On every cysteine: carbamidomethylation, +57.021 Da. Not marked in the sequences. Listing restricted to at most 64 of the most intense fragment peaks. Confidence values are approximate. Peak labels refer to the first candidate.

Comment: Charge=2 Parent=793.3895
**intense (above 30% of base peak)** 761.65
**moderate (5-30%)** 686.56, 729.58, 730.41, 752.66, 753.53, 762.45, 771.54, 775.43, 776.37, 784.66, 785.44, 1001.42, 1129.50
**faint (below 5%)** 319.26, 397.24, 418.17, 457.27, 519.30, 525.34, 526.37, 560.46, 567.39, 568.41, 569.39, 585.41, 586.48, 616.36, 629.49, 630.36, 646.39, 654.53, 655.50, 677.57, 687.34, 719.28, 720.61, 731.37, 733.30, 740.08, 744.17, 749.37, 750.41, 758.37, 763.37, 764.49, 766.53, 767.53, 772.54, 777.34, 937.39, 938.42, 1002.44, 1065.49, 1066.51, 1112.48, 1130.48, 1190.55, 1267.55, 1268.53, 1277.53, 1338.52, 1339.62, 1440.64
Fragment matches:
y3 +ATK: 319.26
y5 +SI: 519.30
y9: 1001.42
y10 +Q: 1129.50
y11 2+ +K: 629.49
y12 2+ +N: 686.56
b5: 585.41
b11: 1267.55
b12 +A: 1338.52
y10-NH3: 1112.48
b5-NH3: 568.41
b7-H2O: 771.54
p-H2O 2+: 784.66
b7-H2O M+1: 772.54
y9 M+1: 1002.44
y10 M+1: 1130.48
b11 M+1: 1268.53
b12 M+1: 1339.62
Likeliest peptide: TLNKQGM(+15.99)MM(+15.99)SIATK
Reliability: 40%
Next best: TLNKQGM(+15.99)M(+15.99)MSIATK, 30%; TLNKQGMM(+15.99)M(+15.99)SIATK, 25%
Localization is not certain.
Neutral mass: 1584.764 Da

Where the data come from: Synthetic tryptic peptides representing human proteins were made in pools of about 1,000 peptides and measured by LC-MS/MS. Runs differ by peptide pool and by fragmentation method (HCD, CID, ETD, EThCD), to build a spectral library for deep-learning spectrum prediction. Synthetic tryptic peptide pools, 1 h LC gradient, Orbitrap Fusion Lumos, DDA with HCD, ion trap CID, ETD fragmentation methods. Sample conditions: run type: standard; material: synthetic tryptic peptide pool. Ions fragmented via CID. The fragment scans are low resolution (about ±0.5 m/z). The peptides are synthetic standards.